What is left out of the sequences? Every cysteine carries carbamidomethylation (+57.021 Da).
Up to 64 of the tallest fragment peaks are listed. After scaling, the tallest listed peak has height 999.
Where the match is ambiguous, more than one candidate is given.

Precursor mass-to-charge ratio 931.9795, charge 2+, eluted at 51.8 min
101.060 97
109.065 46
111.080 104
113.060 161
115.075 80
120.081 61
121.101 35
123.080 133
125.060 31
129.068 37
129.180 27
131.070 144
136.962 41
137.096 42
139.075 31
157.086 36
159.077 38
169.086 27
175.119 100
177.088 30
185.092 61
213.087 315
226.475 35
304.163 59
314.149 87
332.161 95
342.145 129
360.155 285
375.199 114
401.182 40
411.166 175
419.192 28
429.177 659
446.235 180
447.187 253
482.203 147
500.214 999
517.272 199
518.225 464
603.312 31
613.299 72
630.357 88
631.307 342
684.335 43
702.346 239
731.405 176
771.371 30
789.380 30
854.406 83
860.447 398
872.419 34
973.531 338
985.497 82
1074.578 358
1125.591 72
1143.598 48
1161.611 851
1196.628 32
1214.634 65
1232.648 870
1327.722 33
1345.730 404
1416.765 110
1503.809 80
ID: (+26)-EGFSALASTIETLAAAER
How sure: 85%
Also possible: none found
PTMs: an acetaldehyde adduct on the N-terminus
Calculated monoisotopic mass: 1861.9422 Da
Matched intensity: 83%
Matched peaks:
101.060 97 n/a
109.065 46 n/a
111.080 104 n/a
113.060 161 n/a
115.075 80 n/a
120.081 61 F immonium
121.101 35 n/a
123.080 133 n/a
125.060 31 n/a
129.068 37 n/a
129.180 27 n/a
131.070 144 n/a
136.962 41 n/a
137.096 42 n/a
139.075 31 n/a
157.086 36 n/a
159.077 38 SA internal
169.086 27 n/a
175.119 100 y1
177.088 30 n/a
185.092 61 a2
213.087 315 b2
226.475 35 n/a
304.163 59 y2
314.149 87 n/a
332.161 95 a3
342.145 129 b3-H2O
360.155 285 b3
375.199 114 y3
401.182 40 n/a
411.166 175 n/a
419.192 28 a4
429.177 659 b4-H2O
446.235 180 y4
447.187 253 b4
482.203 147 n/a
500.214 999 b5-H2O
517.272 199 y5
518.225 464 b5
603.312 31 a6
613.299 72 b6-H2O
630.357 88 y6
631.307 342 b6
684.335 43 b7-H2O
702.346 239 b7
731.405 176 y7
771.371 30 b8-H2O
789.380 30 b8
854.406 83 n/a
860.447 398 y8
872.419 34 b9-H2O
973.531 338 y9
985.497 82 b10-H2O
1074.578 358 y10
1125.591 72 n/a
1143.598 48 y11-H2O
1161.611 851 y11
1196.628 32 n/a
1214.634 65 y12-H2O
1232.648 870 y12
1327.722 33 y13-H2O
1345.730 404 y13
1416.765 110 y14
1503.809 80 y15

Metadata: The proteins had been digested by trypsin. These are HCD spectra acquired on Orbitrap Exploris 480.